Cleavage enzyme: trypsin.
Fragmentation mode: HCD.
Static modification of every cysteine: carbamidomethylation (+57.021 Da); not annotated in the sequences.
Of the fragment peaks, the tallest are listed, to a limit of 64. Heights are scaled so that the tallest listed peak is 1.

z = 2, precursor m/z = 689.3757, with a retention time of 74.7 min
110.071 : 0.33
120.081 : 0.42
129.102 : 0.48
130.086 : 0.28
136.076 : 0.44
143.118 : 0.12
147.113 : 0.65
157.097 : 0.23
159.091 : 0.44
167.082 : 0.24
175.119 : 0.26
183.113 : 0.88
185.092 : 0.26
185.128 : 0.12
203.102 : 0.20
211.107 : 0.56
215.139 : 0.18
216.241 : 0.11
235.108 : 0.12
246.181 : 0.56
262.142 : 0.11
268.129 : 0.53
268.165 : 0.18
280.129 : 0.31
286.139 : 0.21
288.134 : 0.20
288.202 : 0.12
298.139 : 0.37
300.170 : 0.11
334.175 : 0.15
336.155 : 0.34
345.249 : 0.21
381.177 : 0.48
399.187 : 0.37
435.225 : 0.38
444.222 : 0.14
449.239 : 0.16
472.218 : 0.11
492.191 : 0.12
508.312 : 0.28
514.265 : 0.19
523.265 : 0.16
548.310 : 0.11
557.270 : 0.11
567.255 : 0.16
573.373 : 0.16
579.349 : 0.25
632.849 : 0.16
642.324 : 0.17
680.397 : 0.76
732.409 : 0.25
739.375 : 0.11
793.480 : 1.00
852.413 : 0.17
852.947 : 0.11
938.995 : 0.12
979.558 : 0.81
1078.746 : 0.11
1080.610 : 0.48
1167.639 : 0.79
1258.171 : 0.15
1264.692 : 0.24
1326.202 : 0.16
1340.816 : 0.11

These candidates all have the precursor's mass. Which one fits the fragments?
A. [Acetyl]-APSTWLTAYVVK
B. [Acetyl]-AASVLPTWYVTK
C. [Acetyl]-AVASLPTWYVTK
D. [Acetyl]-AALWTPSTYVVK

The answer is A.

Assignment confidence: firm
Interpreted peaks: y7+ at 793.48, a2+ at 183.11, y8+ at 979.56, y10+ at 1167.64, y6+ at 680.40, y1+ at 147.11, b2+ at 211.11, y2+ at 246.18, int(PST-H2O) at 268.13, y9+ at 1080.61, y1-H2O+ at 129.10, b4-H2O+ at 381.18, immonium Y at 136.08, immonium W at 159.09, int(TAYV) at 435.23, b3+ at 298.14, b4+ at 399.19, int(TAY) at 336.16, b3-H2O+ at 280.13, y4+ at 508.31, y1-NH3+ at 130.09, int(PS) at 185.09, y5+ at 579.35, y11+ at 1264.69, int(PS-H2O) at 167.08, int(PS-CO) at 157.10, y3+ at 345.25, int(PST) at 286.14, int(TW) at 288.13, int(LT) at 215.14, y11++ at 632.85, b5-H2O+ at 567.26, int(LTAY) at 449.24, int(AYV) at 334.18, int(AY) at 235.11, int(WL) at 300.17, int(PSTW) at 472.22